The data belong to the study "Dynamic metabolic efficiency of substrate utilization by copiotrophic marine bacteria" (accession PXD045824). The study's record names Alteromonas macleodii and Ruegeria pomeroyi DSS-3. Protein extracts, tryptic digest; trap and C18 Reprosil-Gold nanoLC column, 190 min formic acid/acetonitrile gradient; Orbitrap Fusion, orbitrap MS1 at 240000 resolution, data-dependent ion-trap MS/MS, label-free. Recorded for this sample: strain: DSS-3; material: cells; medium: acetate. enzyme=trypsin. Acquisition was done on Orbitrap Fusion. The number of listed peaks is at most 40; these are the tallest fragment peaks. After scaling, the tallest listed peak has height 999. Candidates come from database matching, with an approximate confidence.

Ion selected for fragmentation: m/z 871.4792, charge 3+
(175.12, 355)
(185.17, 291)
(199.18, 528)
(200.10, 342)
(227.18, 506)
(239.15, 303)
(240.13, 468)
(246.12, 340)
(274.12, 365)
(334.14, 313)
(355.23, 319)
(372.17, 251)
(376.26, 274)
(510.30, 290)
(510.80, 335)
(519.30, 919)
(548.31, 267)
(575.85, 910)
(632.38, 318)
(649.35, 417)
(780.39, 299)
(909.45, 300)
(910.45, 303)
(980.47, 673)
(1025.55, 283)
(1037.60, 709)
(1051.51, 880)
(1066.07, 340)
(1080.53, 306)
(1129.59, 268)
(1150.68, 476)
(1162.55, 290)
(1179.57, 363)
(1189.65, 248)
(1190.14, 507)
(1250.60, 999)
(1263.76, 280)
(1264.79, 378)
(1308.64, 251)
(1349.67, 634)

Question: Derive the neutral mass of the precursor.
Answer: The m/z less the proton mass (1.00728), all multiplied by 3, is 2611.416 Da.

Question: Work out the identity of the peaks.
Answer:
mz,ion
376.26,y3
548.31,y5
649.35,y6
780.39,y7
980.47,y9
1051.51,y10
1179.57,y11
1250.60,y12
1349.67,y13
1129.59,y21^2
227.18,b2
355.23,b3
1037.60,b9
519.30,b9^2
1150.68,b10
575.85,b10^2
1263.76,b11
632.38,b11^2
1162.55,y11-NH3
510.30,b9-H2O^2
510.80,b9-NH3^2
199.18,a2
200.10,int(AQ)

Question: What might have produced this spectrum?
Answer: LLQKPELTNLLVAQAAEMTGDTKK (prob. 99%)